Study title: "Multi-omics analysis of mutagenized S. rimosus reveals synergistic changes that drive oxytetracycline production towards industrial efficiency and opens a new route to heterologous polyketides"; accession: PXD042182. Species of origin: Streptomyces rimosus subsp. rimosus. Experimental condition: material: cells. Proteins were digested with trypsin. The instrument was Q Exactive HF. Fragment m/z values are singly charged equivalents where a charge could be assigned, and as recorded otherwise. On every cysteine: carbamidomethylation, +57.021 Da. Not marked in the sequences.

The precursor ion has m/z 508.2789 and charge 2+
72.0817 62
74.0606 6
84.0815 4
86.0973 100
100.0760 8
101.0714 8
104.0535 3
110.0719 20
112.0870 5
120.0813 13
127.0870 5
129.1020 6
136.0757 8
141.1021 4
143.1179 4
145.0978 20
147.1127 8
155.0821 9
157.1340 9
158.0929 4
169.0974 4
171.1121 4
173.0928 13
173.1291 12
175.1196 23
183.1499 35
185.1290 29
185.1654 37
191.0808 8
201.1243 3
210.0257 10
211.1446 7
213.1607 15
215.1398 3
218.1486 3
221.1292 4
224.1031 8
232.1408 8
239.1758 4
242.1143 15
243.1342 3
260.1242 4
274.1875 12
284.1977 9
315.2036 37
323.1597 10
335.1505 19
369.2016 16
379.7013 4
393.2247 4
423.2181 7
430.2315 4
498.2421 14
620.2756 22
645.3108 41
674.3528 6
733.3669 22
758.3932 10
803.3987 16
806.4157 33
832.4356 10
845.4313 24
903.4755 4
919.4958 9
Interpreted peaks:
immonium V: 72.0817
immonium K-17: 84.0815
immonium L/I: 86.0973
immonium M: 104.0535
y1-18: 129.1020
y1: 147.1127
a2: 185.1654
y2-17: 201.1243
b2: 213.1607
y2: 218.1486
y3: 315.2036
y4: 430.2315
y6: 674.3528
y7: 803.3987
Likeliest peptide: VLELMDPAK (confidence 0.99)
Modified residues: none
Mass error: +1.3 ppm
Intensity explained: 34%
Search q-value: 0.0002
Protein: Bifunctional protein FolD (folD, A0ABY3YZT5)
Residues: 109-117
Protein's organism: Streptomyces rimosus
Order not shown by the fragments: V1-L2, L4-M5